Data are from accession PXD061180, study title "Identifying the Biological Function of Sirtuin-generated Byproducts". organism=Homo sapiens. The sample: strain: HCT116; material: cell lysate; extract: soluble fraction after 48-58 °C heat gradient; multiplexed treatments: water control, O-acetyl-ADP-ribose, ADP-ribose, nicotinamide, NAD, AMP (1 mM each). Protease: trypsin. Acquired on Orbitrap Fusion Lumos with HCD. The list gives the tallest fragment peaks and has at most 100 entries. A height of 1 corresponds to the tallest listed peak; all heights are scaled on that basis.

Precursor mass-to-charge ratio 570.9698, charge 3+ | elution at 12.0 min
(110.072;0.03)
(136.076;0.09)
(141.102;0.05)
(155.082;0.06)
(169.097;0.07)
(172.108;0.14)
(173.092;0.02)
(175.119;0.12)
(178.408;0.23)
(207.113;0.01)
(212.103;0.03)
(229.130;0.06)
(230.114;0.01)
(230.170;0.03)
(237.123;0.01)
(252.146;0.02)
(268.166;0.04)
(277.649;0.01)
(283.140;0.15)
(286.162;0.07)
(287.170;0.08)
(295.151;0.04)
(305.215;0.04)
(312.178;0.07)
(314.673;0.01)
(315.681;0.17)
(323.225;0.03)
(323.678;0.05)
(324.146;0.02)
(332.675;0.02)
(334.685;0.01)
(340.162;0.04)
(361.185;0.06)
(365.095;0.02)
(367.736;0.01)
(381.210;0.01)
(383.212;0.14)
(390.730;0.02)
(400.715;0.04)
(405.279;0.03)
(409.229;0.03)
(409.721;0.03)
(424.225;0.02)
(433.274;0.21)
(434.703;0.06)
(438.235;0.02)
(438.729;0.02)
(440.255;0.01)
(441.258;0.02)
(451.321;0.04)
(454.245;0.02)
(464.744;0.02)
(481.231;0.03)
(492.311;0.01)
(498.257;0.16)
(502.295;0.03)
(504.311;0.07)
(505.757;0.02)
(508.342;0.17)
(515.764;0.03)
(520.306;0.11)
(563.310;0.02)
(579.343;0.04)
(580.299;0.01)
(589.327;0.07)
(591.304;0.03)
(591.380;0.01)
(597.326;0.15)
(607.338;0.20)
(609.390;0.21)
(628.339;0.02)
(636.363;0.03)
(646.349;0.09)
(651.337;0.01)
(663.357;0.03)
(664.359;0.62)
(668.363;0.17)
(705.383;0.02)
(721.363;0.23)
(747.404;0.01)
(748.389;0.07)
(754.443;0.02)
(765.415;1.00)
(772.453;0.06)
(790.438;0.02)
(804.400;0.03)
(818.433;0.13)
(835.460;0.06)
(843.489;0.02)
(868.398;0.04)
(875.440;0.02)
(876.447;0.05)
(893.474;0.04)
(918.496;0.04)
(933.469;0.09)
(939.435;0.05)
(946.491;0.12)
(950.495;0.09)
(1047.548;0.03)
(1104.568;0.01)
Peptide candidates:
* [+304.2071]-GAAC[+57.0215]GM[+15.9949]AYTGK[+304.2071] (confidence 90%)
Precursor error: +8.7 ppm
Share of listed intensity explained: 19%
Cleavages seen: 9 of 10
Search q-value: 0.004
Protein: Transketolase (TKT, P29401)
Organism: Homo sapiens
Neutral mass: 1709.888 Da
Termini: one end was not made by the enzyme
Peak identities:
136.076,Imm-Y
305.215,whole tag
405.279,a2+
433.274,b2+
451.321,y1+
504.311,b3+
508.342,y2+
515.764,y7-NH3++
591.380,y3-H2O+
609.390,y3+
721.363,b5+
754.443,y4-H2O+
772.453,y4+
804.400,b6-CH4SO+
843.489,y5+
868.398,b6+
875.440,b7-CH4SO+
939.435,b7+
1047.548,y7+